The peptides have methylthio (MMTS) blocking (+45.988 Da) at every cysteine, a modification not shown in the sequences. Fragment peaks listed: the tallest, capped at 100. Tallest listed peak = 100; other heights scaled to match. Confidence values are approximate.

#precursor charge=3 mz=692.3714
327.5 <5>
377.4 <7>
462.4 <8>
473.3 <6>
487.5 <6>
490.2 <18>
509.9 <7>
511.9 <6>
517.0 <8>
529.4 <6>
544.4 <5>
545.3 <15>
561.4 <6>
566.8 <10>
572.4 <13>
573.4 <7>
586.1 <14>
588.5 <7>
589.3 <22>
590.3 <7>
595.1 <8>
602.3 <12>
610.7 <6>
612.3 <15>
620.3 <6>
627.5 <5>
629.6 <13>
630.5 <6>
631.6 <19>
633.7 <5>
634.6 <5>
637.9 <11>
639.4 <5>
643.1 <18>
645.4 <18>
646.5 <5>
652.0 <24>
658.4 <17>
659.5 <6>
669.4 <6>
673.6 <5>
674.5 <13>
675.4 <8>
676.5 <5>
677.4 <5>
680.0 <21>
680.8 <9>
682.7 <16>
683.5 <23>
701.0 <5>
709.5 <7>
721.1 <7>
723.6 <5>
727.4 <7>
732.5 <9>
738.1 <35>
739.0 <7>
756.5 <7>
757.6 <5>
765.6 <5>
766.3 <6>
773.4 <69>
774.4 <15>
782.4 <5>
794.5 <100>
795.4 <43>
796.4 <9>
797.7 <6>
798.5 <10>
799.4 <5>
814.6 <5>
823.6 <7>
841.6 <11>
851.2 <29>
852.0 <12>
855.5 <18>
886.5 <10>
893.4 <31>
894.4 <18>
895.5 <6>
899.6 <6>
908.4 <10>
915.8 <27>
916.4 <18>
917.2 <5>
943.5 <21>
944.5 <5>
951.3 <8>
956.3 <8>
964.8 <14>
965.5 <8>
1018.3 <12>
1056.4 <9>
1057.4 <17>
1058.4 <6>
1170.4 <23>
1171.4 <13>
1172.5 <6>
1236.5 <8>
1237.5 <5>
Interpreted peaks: 545.3: y5+; 658.4: y6+; 773.4: y7+; 886.5: y8+; 943.5: y9+; 1057.4: y10+; 529.4: y10++; 639.4: y12++; 732.5: y14++; 612.3: b6+; 727.4: b7+; 798.5: b8+; 855.5: b9+; 1018.3: b10+; 509.9: b10++; 566.8: b11++; 652.0: b13++; 823.6: b16++; 908.4: b18++; 659.5: y6+ isotope; 774.4: y7+ isotope; 799.4: b8+ isotope; 944.5: y9+ isotope; 1058.4: y10+ isotope
Suggested sequence: KVDLGVDAGYNGLDLDVALK
Assignment confidence: 99%
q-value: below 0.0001 | Precursor neutral mass: 2074.092 Da | Stretches of unproven order: K1-V6, V17-A18, L19-K20

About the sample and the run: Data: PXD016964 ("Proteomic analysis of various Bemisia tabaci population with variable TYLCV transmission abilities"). organism=Bemisia tabaci. Sample details: material: whole adult insects; medium: cotton seedlings. Peptides were generated by digestion with trypsin. Instrument of acquisition: LTQ Orbitrap Velos. Fragment tolerance: 0.5 m/z.